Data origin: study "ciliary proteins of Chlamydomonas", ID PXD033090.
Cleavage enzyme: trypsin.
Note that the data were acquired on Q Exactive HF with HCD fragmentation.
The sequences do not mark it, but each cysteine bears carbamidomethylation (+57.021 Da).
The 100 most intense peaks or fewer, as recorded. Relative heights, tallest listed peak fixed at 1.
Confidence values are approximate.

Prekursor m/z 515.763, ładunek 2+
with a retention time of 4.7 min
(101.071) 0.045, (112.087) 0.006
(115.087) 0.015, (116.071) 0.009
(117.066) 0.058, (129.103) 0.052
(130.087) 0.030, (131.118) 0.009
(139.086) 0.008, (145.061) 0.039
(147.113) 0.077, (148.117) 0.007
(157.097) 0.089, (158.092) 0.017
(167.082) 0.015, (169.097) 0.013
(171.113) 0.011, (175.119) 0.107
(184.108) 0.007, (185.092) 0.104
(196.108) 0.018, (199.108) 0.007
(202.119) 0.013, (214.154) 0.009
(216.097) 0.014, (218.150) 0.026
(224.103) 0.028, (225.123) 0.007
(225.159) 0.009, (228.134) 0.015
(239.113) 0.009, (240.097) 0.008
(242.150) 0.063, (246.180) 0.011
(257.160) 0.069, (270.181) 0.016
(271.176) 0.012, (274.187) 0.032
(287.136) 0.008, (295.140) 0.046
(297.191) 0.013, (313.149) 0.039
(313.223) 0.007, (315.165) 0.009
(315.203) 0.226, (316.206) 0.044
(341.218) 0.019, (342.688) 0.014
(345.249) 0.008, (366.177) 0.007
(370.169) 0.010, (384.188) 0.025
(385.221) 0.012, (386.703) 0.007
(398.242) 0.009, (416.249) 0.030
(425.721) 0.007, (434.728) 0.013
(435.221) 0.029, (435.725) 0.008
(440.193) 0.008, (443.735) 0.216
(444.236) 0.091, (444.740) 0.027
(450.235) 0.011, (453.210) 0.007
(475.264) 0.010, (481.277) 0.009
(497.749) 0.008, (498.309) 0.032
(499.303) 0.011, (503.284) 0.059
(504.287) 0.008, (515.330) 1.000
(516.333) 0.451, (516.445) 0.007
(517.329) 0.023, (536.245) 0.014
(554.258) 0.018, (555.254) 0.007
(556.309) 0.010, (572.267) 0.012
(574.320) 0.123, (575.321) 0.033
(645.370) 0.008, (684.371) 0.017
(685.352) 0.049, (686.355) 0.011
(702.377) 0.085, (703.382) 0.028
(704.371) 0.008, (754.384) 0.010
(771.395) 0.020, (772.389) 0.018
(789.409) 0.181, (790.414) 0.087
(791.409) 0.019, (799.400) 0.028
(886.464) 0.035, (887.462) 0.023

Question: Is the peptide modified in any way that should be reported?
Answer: No, none to report.

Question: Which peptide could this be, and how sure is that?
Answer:
#1 GSPSQASTPAK | 99%

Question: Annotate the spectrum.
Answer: 101.071: immonium Q, 117.066: a2, 129.103: y1-H2O, 130.087: y1-NH3, 145.061: b2, 147.113: y1, 148.117: y1 isotope, 157.097: int. SP-CO, 167.082: int. SP-H2O, 169.097: int. PA, 171.113: int. TP-CO, 185.092: int. SP, 199.108: int. TP, 216.097: int. SQ, 218.150: y2, 224.103: b3-H2O, 287.136: int. SQA, 295.140: int. PSQ-H2O, 297.191: y3-H2O, 313.149: int. PSQ, 315.203: y3, 316.206: y3 isotope, 342.688: y7-H2O(2+), 384.188: int. PSQA, 398.242: y4-H2O, 416.249: y4, 434.728: y9-H2O(2+), 435.221: y9-NH3(2+), 435.725: y9-NH3(2+) isotope, 443.735: y9(2+), 444.236: y9(2+) isotope, 444.740: y9(2+) 2nd isotope, 503.284: y5, 504.287: y5 isotope, 556.309: y6-H2O, 572.267: int. PSQAST, 574.320: y6, 575.321: y6 isotope, 684.371: y7-H2O, 685.352: y7-NH3, 686.355: y7-NH3 isotope, 702.377: y7, 703.382: y7 isotope, 771.395: y8-H2O, 772.389: y8-NH3, 789.409: y8, 790.414: y8 isotope, 886.464: y9, 887.462: y9 isotope